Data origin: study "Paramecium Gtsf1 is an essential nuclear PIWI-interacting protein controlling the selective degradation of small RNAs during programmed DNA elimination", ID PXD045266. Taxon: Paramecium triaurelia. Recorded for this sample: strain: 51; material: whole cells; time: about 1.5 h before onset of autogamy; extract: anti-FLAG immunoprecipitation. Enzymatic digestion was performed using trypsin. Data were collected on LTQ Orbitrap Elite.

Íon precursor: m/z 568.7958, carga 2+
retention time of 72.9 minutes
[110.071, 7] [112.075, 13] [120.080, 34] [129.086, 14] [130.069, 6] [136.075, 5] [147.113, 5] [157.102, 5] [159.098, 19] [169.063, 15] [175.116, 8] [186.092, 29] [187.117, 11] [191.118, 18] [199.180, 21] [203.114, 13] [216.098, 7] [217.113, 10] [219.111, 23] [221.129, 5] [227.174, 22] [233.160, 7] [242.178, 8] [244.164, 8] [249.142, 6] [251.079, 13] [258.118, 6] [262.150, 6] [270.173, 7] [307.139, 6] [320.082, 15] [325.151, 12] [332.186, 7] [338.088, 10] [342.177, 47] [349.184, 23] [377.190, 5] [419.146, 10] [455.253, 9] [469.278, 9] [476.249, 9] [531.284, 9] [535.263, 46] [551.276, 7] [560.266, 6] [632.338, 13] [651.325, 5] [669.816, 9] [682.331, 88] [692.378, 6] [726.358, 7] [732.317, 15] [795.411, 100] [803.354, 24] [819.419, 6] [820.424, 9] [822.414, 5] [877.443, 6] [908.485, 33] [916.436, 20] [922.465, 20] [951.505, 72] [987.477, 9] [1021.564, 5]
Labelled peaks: y1 +R (175.116), y2 +S (262.150), y3 +S (349.184), y4 +W (535.263), y5 +F (682.331), y6 +L (795.411), y7 +K[+27.9949] (951.505), y7^2 (476.249), b3 +GQK[+27.9949] (342.177), b4 +L (455.253), y8-H2O^2 (531.284), b2-NH3 (169.063), b3-NH3 (325.151), F immonium (120.080)
Possible peptides:
1. GQK[+27.9949]LFWSSR: fairly high
Elemental formula: C52H77N15O14
Error: -0.3 ppm
Share of listed intensity explained: 46%
Cleavages seen: 7 of 8